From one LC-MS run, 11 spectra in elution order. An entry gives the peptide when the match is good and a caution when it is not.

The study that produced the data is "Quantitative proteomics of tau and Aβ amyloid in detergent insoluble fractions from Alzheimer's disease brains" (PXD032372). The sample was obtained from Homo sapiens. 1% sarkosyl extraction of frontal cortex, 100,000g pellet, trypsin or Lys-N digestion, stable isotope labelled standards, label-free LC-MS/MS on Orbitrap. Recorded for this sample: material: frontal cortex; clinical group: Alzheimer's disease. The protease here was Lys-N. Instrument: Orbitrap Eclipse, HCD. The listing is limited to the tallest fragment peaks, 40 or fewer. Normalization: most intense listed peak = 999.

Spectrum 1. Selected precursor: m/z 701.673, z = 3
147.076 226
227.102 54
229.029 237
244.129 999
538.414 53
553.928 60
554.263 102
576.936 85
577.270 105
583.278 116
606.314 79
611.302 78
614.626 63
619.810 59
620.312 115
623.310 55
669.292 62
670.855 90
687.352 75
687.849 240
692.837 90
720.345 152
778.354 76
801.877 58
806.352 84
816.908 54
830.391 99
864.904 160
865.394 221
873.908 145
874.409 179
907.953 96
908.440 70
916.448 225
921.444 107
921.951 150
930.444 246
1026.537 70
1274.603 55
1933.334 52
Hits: {"GSGKDSHHPARTAHYGSLPQ": "90%"}
PTMs: none
Chemical formula: C89H135N31O29
Theoretical neutral mass: 2102.0042 Da
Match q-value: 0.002
Organism: Homo sapiens
Residues whose order the peaks leave open: G1-H7, P9-H14
What each peak is: 147.076 [y1], 227.102 [y2-NH3], 244.129 [y2], 669.292 [b7], 720.345 [b14 2+], 778.354 [a8], 801.877 [b15 2+], 806.352 [b8], 830.391 [b16 2+], 864.904 [b17-H2O 2+], 865.394 [b17-NH3 2+], 873.908 [b17 2+], 874.409 [b17 2+ 13C], 921.444 [b18-H2O 2+], 921.951 [b18-H2O 2+ 13C], 930.444 [b18 2+]

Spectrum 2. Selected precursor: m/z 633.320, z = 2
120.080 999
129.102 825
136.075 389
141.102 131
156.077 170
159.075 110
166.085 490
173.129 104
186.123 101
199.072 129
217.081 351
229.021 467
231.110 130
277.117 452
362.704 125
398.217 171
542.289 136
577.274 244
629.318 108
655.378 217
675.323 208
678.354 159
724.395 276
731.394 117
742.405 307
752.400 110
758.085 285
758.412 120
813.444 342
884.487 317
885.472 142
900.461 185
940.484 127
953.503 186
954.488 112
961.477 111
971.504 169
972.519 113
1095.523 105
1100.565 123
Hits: {"GKGLGEISAASEF": "70%", "KGLGE(+57.02)ISAASEF": "15%", "something else": "15%"}
More than one peptide fits the precursor and some of the fragments.
What each peak is, taking the likeliest candidate: 120.080 [imm(F)], 159.075 [internal SA], 166.085 [y1], 186.123 [b2], 199.072 [internal SE-H2O], 217.081 [internal SE], 277.117 [y2-H2O], 362.704 [b8-H2O 2+], 398.217 [b9-H2O 2+], 542.289 [b6], 655.378 [b7], 724.395 [b8-H2O], 742.405 [b8], 813.444 [b9], 884.487 [b10], 953.503 [b11-H2O], 954.488 [b11-NH3], 971.504 [b11], 1100.565 [b12]

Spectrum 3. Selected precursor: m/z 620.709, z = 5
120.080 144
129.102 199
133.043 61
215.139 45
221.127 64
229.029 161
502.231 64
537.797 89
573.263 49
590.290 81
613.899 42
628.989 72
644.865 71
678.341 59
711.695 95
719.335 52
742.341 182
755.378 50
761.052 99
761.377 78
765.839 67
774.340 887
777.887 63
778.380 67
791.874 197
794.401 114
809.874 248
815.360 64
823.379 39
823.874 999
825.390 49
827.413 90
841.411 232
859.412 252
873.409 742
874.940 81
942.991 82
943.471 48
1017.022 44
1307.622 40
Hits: {"KEFNAETFTFHADIC(+57.02)TLSEK(+57.02)ERQIK": "10%", "KEFNAETFTFHADIC(+57.02)TLSE(+57.02)KERQIK": "10%", "KEFNAETFTFHADIC(+57.02)TLSEKE(+57.02)RQIK": "10%", "KEFNAETFTFHADIC(+57.02)TLSEKERQIK(+57.02)": "10%", "something else": "60%"}
The site of the modification is ambiguous.
What each peak is, taking the likeliest candidate: 120.080 [imm(F)], 129.102 [y1-H2O], 133.043 [imm(C(cam))], 502.231 [b4-NH3], 537.797 [y8 2+], 573.263 [b5-NH3], 590.290 [b5], 628.989 [y15 3+], 644.865 [y10 2+], 711.695 [y17 3+], 719.335 [b6], 794.401 [y19 3+]

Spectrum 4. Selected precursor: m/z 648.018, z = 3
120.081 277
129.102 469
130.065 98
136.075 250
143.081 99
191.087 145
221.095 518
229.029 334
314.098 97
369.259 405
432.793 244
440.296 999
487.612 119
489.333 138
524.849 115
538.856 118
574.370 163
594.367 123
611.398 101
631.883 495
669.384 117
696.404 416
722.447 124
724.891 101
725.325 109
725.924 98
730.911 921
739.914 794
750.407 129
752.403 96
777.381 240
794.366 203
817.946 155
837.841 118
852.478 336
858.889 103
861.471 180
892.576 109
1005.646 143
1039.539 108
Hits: {"RIVAPGKGILAADESVGSMA": "99%"}
PTMs: none
Chemical formula: C83H144N24O27S
Theoretical neutral mass: 1941.0353 Da
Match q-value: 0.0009
Organism: Homo sapiens
Residues whose order the peaks leave open: R1-V3, P5-G6, K7-I9, V16-S18, M19-A20
What each peak is: 143.081 [internal AA], 221.095 [y2], 369.259 [b3], 440.296 [b4], 538.856 [b11 2+], 574.370 [b12 2+], 594.367 [b6], 631.883 [b13 2+], 696.404 [b14 2+], 730.911 [b15-H2O 2+], 739.914 [b15 2+], 852.478 [b18-H2O 2+], 861.471 [b18 2+], 892.576 [b9], 1005.646 [b10]

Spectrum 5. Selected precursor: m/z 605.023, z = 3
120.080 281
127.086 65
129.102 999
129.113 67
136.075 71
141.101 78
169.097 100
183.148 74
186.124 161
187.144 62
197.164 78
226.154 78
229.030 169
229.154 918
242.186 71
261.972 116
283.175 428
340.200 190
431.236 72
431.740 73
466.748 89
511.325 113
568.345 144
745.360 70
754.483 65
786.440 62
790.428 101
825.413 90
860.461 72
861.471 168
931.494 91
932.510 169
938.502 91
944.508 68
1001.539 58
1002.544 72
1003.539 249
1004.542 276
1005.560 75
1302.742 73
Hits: {"KLTIQGLKD(+57.02)FTPGKPL": "20%", "KLTIQGLKDFTPGK(+57.02)PL": "15%", "something else": "65%"}
The site of the modification is ambiguous.
What each peak is, taking the likeliest candidate: 120.080 [imm(F)], 229.154 [y2], 242.186 [b2], 283.175 [internal PGK], 511.325 [y5], 754.483 [b7], 786.440 [y14 2+], 931.494 [y8], 1302.742 [b11]

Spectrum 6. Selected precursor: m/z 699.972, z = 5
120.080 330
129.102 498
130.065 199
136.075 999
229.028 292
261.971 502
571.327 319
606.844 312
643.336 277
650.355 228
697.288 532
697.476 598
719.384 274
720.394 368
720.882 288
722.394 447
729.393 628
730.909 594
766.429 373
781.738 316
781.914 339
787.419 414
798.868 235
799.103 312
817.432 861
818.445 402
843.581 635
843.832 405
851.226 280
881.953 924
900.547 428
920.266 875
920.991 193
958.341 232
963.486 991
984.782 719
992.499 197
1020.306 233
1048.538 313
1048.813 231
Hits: no peptide assigned

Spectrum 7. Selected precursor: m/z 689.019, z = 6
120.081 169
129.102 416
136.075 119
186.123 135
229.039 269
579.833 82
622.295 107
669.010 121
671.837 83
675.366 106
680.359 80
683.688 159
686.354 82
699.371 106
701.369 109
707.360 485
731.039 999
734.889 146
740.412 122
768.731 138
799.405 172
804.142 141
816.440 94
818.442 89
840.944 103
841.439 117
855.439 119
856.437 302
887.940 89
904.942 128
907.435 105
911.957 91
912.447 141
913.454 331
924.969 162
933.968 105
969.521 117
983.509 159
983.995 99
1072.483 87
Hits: {"K(+57.02)LQDETNLRLEAENNLAAYRQEADEATLARLDLER": "10%", "KLQD(+57.02)ETNLRLEAENNLAAYRQEADEATLARLDLER": "10%", "KLQDE(+57.02)TNLRLEAENNLAAYRQEADEATLARLDLER": "5%", "KLQDETNLRLE(+57.02)AENNLAAYRQEADEATLARLDLER": "5%", "something else": "70%"}
The site of the modification is ambiguous.
What each peak is, taking the likeliest candidate: 136.075 [imm(Y)], 683.688 [y17 3+], 699.371 [b11 2+], 701.369 [y12 2+], 707.360 [y18 3+], 731.039 [y19 3+], 734.889 [b12 2+], 768.731 [y20 3+], 799.405 [b13 2+], 856.437 [b14 2+], 904.942 [b15-NH3 2+], 913.454 [b15 2+]

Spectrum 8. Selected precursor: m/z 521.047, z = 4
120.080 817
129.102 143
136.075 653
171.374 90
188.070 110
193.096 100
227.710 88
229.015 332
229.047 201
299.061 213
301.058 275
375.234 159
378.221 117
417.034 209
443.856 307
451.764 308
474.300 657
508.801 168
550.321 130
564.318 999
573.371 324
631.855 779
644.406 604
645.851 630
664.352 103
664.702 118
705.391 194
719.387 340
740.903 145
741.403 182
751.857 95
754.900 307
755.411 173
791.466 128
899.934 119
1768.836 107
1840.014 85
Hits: {"RIITRDFPQYFAVVSRI": "90%"}
PTMs: none
Chemical formula: C97H153N27O24
Theoretical neutral mass: 2080.1582 Da
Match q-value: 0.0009
Organism: Homo sapiens
Residues whose order the peaks leave open: R1-F7, P8-Q9, S15-I17
What each peak is: 120.080 [imm(F)], 136.075 [imm(Y)], 375.234 [y3], 451.764 [b7 2+], 474.300 [y4], 564.318 [b9 2+], 573.371 [y5], 644.406 [y6], 645.851 [b10 2+], 719.387 [b11 2+], 754.900 [b12 2+], 791.466 [y7]

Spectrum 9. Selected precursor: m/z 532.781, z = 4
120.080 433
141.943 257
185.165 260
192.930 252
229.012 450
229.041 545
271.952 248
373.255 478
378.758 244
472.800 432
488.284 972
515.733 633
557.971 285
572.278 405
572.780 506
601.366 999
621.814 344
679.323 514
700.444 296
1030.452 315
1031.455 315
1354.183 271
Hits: {"KGH(+57.02)YTEGAELVDAVLDVVR": "15%", "K(+57.02)GHYTEGAELVDAVLDVVR": "5%", "KGHYTEGAE(+57.02)LVDAVLDVVR": "5%", "KGHYTE(+57.02)GAELVDAVLDVVR": "5%", "something else": "70%"}
The site of the modification is ambiguous.
What each peak is, taking the likeliest candidate: 373.255 [y3], 488.284 [y4], 515.733 [b9 2+], 572.278 [b10 2+], 572.780 [b10 2+ 13C], 601.366 [y5], 621.814 [b11 2+], 679.323 [b12 2+], 700.444 [y6], 1030.452 [b9], 1031.455 [b9 13C]

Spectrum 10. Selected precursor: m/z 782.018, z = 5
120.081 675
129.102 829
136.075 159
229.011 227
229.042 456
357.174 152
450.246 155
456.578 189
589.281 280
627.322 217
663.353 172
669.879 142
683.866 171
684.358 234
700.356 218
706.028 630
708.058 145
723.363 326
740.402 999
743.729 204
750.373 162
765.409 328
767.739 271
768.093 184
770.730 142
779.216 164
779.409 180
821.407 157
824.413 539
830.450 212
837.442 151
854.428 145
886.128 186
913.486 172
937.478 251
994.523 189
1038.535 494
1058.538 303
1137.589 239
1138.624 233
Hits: {"KSGNTFRPEVHLLPPPSEELALNELVTLTC(+57.02)LARGF": "90%"}
PTMs: carbamidomethylation on C30
Chemical formula: C175H281N47O52S
Theoretical neutral mass: 3905.0509 Da
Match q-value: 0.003
Residues whose order the peaks leave open: K1-H11, P14-E19, A21-E24, C30-L31, A32-F35
What each peak is: 120.081 [imm(F)], 357.174 [internal LNE], 450.246 [y4], 627.322 [b11 2+], 683.866 [b12 2+], 706.028 [b19 3+], 723.363 [y6], 740.402 [b13 2+], 743.729 [b20 3+], 824.413 [y7], 830.450 [y15-H2O 2+], 886.128 [b24 3+], 937.478 [y8], 1038.535 [y9], 1058.538 [b19 2+], 1137.589 [y10]

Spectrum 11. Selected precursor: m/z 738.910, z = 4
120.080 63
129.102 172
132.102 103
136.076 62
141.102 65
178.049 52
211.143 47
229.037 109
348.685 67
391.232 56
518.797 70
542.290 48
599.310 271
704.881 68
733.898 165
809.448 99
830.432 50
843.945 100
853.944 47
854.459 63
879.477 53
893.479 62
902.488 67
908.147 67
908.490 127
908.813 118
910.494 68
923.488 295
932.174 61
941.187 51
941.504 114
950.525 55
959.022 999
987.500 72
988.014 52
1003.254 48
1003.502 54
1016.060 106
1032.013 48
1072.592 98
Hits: {"KE(+57.02)GGLGPLNIPLLADVTRRLSEDYGVL": "30%", "(+57.02)-KEGGLGPLNIPLLADVTRRLSEDYGVL": "5%", "something else": "65%"}
The site of the modification is ambiguous.
What each peak is, taking the likeliest candidate: 132.102 [y1], 136.076 [imm(Y)], 211.143 [internal PL], 348.685 [b7 2+], 518.797 [b10 2+], 542.290 [b5], 599.310 [b6], 809.448 [b8], 853.944 [y15 2+], 908.147 [b25 3+], 910.494 [y16 2+], 923.488 [b9], 959.022 [y17 2+], 1072.592 [y19 2+]